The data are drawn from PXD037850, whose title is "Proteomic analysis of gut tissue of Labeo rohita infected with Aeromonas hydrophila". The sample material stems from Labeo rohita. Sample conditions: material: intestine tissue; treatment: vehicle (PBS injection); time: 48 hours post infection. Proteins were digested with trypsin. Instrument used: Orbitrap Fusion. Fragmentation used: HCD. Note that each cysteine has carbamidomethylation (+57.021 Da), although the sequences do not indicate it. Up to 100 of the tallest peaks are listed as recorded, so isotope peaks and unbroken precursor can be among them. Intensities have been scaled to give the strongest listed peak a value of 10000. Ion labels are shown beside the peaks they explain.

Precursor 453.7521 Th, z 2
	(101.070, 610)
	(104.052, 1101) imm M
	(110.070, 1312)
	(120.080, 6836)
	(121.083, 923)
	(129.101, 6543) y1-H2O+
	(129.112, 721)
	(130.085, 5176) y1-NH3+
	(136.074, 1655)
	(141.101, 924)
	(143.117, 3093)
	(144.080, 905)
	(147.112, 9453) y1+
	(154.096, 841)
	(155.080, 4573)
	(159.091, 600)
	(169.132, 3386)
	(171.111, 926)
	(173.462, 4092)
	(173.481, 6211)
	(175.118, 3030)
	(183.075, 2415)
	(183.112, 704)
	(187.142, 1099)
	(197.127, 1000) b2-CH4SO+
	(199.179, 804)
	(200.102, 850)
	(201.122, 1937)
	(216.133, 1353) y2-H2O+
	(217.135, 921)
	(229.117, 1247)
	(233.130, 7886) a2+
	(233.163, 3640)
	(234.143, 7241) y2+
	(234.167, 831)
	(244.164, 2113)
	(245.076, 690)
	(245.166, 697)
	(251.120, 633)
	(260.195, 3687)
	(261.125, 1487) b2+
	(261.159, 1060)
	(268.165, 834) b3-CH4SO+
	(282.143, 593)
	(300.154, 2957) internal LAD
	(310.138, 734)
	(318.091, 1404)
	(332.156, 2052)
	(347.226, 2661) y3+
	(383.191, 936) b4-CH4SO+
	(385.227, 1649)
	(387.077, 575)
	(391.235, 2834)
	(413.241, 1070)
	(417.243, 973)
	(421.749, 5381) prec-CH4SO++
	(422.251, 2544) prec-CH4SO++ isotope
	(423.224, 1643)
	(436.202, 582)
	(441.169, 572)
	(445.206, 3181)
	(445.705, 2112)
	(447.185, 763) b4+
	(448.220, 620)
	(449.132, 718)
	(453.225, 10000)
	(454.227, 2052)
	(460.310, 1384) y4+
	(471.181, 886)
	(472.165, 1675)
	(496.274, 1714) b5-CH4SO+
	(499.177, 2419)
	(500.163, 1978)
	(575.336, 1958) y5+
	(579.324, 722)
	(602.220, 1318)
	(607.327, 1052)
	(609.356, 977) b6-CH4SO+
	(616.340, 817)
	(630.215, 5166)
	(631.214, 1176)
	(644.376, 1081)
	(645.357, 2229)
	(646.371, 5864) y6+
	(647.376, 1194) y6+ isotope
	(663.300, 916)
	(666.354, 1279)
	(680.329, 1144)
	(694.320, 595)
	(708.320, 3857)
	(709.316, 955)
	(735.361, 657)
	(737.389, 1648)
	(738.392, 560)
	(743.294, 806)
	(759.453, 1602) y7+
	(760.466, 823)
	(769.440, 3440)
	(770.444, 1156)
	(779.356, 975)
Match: M[Oxidation]LADIISK 0.99
Theoretical neutral mass: 905.4892 Da
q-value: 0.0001
Neutral mass: 905.490 Da
Order not shown by the fragments: none